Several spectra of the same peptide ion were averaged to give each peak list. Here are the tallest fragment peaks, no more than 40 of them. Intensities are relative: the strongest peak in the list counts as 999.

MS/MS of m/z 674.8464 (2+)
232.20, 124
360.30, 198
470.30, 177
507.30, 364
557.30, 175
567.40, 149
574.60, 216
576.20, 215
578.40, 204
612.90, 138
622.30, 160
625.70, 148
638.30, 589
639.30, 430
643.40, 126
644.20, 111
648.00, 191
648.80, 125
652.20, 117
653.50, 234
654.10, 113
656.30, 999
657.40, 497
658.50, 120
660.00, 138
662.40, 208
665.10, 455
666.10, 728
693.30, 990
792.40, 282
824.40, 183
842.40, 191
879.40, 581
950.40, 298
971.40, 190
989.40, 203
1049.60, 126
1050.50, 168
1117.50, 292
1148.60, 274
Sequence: AVEVASVDAFQGR (0.99)
Modifications: none
Theoretical neutral mass: 1347.6783 Da
Bonds covered: 9 of 12
Source protein: ATP-dependent helicase upf1 (upf1, Q09820)
Organism: Schizosaccharomyces pombe
Order not shown by the fragments: A1-E3, G12-R13
Annotated peaks:
m/z 232.20: y2 +GR
m/z 360.30: y3 +Q
m/z 507.30: y4 +F
m/z 578.40: y5 +A
m/z 693.30: y6 +D
m/z 792.40: y7 +V
m/z 879.40: y8 +S
m/z 950.40: y9 +A
m/z 1049.60: y10 +V
m/z 470.30: b5
m/z 557.30: b6 +S
m/z 656.30: b7 +V
m/z 842.40: b9 +DA
m/z 989.40: b10 +F
m/z 1117.50: b11 +Q
m/z 638.30: b7-H2O
m/z 824.40: b9-H2O
m/z 971.40: b10-H2O
m/z 666.10: precursor-H2O^2+
m/z 657.40: b7 isotope

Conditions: The sample derives from Schizosaccharomyces pombe. Fragmentation type: CID. MS2 resolution: low (0.5 m/z tolerance).